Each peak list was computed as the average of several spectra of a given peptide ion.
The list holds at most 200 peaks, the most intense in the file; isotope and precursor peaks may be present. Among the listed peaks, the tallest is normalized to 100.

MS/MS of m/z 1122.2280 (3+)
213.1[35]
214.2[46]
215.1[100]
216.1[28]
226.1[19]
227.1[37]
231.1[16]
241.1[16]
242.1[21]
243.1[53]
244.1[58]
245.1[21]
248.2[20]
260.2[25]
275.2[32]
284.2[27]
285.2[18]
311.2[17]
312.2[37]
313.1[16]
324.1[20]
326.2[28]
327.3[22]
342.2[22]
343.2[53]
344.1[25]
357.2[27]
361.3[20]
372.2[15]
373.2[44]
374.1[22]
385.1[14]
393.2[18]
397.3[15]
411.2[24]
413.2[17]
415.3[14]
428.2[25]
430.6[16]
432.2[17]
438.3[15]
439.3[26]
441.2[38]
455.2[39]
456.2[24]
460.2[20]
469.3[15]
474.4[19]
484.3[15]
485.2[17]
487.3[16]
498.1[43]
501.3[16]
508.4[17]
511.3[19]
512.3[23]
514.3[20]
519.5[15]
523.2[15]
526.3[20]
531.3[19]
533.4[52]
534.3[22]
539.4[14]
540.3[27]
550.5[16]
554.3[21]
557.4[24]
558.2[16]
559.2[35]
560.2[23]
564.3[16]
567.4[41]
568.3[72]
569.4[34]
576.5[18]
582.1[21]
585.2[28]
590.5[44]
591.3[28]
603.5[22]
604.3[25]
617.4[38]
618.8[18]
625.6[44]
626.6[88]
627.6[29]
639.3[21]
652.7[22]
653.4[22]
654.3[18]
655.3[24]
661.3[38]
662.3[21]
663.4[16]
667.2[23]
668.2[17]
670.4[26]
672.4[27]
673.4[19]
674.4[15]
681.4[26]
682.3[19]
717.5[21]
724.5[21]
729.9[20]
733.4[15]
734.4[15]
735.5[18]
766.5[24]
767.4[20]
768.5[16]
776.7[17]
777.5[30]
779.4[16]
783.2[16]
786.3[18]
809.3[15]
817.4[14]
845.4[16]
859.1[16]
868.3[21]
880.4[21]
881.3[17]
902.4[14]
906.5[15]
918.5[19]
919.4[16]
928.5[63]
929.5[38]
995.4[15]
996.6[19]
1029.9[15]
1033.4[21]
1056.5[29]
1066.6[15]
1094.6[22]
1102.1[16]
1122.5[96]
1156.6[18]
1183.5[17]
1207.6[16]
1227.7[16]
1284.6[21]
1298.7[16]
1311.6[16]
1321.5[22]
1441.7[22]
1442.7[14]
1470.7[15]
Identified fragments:
mz,ion
248.2,y(2)
275.2,b(2)
361.3,y(3)
385.1,b(3)-H2O
441.2,b(7)(2+)
474.4,y(4)
498.1,b(8)(2+)
603.5,y(5)
667.2,b(5)
766.5,b(6)
928.5,y(8)
929.5,y(8)+i
995.4,b(8)
996.6,b(18)(2+)
1066.6,b(9)
Proposed peptides: {"HHQTYVN(+0.98)NAN(+0.98)AALESLPEFANLPVEELITK": 0.35, "HHQTYVNN(+0.98)AN(+0.98)AALESLPEFANLPVEELITK": 0.20, "HHQTYVN(+0.98)NANAALESLPEFAN(+0.98)LPVEELITK": 0.15, "HHQTYVN(+0.98)N(+0.98)ANAALESLPEFANLPVEELITK": 0.10}
These differ only in where the modification sits.

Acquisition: Biological source: Escherichia coli. Peptides were fragmented with HCD. Fragment tolerance: 0.5 m/z.